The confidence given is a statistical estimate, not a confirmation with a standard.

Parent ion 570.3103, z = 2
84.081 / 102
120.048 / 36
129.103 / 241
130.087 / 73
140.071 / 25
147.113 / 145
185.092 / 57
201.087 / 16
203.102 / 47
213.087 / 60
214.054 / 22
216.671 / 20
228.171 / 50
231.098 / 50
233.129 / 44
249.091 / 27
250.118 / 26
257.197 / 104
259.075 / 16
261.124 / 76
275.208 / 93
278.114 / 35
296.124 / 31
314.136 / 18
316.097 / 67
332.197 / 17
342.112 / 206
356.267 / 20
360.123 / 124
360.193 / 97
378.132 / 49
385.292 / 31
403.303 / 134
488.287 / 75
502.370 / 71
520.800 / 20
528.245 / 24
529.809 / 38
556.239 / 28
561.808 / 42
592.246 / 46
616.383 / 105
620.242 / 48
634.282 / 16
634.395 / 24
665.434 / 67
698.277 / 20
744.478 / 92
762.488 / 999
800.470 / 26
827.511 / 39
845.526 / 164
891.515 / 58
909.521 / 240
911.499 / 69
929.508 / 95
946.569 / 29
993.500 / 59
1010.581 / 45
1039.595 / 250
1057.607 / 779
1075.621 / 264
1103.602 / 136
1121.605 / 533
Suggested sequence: ETM[Oxidation]PYVKKK, almost certain, 99%
Molecular formula: C51H86N12O15S
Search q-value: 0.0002
Protein match: Ribonucleoside-diphosphate reductase subunit M2 B (RRM2B, Q7LG56)
Protein positions: 160-168
Precursor neutral mass: 1138.606 Da
Order not shown by the fragments: none
What each peak is: 84.08 (imm. K-NH3), 129.10 (y1-H2O), 130.09 (y1-NH3), 147.11 (y1), 203.10 (a2), 213.09 (b2-H2O), 231.10 (b2), 257.20 (y2-H2O), 275.21 (y2), 314.14 (b3-CH4SO), 356.27 (int. VKK), 360.12 (b3-H2O), 360.19 (int. PYV), 378.13 (b3), 385.29 (y3-H2O), 403.30 (y3), 488.29 (int. PYVK), 502.37 (y4), 616.38 (int. PYVKK), 620.24 (b5-H2O), 665.43 (y5), 762.49 (y6), 845.53 (y7-CH4SO), 909.52 (y7), 929.51 (b8-CH4SO), 946.57 (y8-CH4SO), 993.50 (b8), 1010.58 (y8)

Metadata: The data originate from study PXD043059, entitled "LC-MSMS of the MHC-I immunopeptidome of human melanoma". In terms of species, the sample is from Homo sapiens. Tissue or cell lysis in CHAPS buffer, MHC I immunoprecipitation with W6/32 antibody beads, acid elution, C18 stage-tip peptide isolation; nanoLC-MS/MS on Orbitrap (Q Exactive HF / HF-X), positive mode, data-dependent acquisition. The sample: extract: MHC class I immunoprecipitated peptides. Measurement was carried out with no protease digestion.